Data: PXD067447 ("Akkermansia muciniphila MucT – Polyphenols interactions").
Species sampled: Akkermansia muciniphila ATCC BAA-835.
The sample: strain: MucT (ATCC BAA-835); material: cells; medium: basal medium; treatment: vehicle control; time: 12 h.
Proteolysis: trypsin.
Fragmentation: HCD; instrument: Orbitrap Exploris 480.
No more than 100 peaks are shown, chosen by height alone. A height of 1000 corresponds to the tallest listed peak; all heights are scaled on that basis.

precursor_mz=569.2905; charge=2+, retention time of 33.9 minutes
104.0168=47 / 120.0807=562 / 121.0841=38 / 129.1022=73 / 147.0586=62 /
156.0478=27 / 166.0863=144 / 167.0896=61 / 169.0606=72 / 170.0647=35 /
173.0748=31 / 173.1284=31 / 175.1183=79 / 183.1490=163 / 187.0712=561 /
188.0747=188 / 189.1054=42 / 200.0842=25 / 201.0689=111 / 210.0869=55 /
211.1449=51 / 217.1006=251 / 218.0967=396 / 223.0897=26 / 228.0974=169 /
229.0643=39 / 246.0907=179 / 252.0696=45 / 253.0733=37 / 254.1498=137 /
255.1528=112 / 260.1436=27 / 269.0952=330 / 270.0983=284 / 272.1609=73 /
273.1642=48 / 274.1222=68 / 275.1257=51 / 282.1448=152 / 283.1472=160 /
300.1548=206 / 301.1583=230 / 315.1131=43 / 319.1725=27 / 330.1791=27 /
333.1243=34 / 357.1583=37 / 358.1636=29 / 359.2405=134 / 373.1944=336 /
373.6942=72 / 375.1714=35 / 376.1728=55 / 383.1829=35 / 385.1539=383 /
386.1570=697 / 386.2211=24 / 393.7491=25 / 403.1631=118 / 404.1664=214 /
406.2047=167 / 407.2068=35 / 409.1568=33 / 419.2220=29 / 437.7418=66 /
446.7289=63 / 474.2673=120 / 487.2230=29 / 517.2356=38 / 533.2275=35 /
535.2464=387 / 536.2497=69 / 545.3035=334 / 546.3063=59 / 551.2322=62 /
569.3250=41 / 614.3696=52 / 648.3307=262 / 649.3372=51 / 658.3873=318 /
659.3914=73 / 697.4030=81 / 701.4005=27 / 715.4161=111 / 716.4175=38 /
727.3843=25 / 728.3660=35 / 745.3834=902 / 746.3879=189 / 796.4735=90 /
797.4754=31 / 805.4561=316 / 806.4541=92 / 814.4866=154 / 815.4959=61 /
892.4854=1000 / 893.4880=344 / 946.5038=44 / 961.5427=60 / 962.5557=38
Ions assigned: 175.1183 (y1), 359.2405 (y3), 474.2673 (y4), 545.3035 (y5), 658.3873 (y6), 805.4561 (y7), 892.4854 (y8), 246.0907 (b2), 333.1243 (b3), 437.7418 (y8-H2O²⁺), 315.1131 (b3-H2O), 218.0967 (a2), 300.1548 (internal-LAD), 409.1568 (internal-C[Propionamide]SF), 120.0807 (imm(F)), 121.0841 (imm(F) M+1), 546.3063 (y5 M+1), 659.3914 (y6 M+1), 806.4541 (y7 M+1), 893.4880 (y8 M+1)
Assignment: AC[Propionamide]SFLADLAR
Reliability: 0.75